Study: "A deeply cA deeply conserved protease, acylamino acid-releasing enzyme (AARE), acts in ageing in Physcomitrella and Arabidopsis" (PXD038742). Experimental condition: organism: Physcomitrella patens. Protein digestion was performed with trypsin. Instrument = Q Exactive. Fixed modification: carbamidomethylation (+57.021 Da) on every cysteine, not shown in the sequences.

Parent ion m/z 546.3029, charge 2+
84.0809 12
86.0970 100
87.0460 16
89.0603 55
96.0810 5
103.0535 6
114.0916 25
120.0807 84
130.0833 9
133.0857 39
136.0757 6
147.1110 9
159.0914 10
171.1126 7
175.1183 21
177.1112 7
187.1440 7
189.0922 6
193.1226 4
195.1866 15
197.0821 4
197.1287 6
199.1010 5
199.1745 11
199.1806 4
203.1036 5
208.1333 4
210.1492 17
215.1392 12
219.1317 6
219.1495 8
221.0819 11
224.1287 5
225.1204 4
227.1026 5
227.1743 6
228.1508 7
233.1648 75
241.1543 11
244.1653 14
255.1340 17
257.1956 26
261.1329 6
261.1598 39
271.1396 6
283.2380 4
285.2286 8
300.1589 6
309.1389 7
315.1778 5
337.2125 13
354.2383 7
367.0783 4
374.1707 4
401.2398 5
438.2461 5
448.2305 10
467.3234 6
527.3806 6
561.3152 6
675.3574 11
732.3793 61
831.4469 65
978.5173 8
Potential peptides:
* LFVGNLSWR (prob. 0.99)
Chemical formula: C52H78N14O12; Precursor mass error: -1.0 ppm; Bond coverage: 7 of 8
Marked peaks:
- 86.0970: immonium L/I
- 120.0807: immonium F
- 159.0914: immonium W
- 175.1183: y1
- 233.1648: a2
- 261.1598: b2
- 271.1396: internal VGN
- 448.2305: y3
- 561.3152: y4
- 675.3574: y5
- 732.3793: y6
- 831.4469: y7
- 978.5173: y8